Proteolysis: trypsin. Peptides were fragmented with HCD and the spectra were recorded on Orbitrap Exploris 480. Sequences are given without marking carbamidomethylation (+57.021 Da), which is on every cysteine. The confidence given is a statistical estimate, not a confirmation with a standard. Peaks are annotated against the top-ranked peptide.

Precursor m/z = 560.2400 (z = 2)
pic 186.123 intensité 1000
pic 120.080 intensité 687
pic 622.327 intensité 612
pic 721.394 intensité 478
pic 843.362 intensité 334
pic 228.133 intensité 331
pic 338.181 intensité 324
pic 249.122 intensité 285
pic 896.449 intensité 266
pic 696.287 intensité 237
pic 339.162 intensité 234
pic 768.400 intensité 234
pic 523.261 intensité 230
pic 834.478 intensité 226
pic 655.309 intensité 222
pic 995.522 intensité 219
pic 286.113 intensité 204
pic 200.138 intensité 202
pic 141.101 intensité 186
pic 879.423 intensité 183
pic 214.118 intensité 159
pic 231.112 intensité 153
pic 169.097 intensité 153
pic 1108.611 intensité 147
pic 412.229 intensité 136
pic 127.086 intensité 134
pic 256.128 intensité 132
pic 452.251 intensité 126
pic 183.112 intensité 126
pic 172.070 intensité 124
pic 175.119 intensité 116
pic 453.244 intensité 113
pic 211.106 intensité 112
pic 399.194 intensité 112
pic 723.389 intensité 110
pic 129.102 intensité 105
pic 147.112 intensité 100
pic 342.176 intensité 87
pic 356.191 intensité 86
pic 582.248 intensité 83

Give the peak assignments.
175.119: y1 +R
338.181: y2 +Y
582.248: y4 +ED
696.287: y5 +N
843.362: y6 +F
249.122: a2
120.080: imm(F)

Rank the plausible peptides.
EFFNEDYR
Match confidence: 0.99